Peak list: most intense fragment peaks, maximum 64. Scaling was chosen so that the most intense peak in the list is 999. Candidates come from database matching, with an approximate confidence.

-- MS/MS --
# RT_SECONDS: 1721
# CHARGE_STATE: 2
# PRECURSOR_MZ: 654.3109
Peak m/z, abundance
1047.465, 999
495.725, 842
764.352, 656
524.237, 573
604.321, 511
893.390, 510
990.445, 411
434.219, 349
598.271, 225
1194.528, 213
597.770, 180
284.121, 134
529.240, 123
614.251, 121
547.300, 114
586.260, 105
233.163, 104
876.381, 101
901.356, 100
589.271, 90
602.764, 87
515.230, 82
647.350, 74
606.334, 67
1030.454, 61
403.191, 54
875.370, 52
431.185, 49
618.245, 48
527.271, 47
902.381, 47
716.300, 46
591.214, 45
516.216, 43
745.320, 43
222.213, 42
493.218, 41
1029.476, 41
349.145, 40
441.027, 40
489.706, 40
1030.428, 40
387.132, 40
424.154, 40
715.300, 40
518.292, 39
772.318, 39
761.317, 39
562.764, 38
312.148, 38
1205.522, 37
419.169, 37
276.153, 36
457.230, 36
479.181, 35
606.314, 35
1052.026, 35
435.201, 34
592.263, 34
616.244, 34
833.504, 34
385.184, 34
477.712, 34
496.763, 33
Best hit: LFGPEC[Carbamidomethyl]GLSAEK, 0.99
Error: -11.8 ppm
Cleavages seen: 9 of 11
Precursor neutral mass: 1306.607 Da
Order taken from the database: S9-A10, E11-K12
Peak annotations:
- 233.163: a2+
- 276.153: y2+
- 284.121: int GPE
- 431.185: int FGPE
- 434.219: y4+
- 495.725: y9++
- 515.230: y10-H2O++
- 524.237: y10++
- 547.300: y5+
- 597.770: y11++
- 598.271: y11++ M+1
- 604.321: y6+
- 761.317: b7+
- 764.352: y7+
- 893.390: y8+
- 990.445: y9+
- 1030.428: y10-NH3+
- 1047.465: y10+
- 1194.528: y11+

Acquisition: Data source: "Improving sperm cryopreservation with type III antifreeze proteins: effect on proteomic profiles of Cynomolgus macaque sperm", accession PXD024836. The study asks how antifreeze protein III (AFP III) protects cynomolgus macaque sperm during cryopreservation. Sperm proteomes of three groups were compared: fresh sperm, sperm frozen-thawed without AFP III, and sperm frozen-thawed with 0.1 µg/ml AFP III. Digestion of the proteins employed trypsin. The peptides were measured on timsTOF Pro.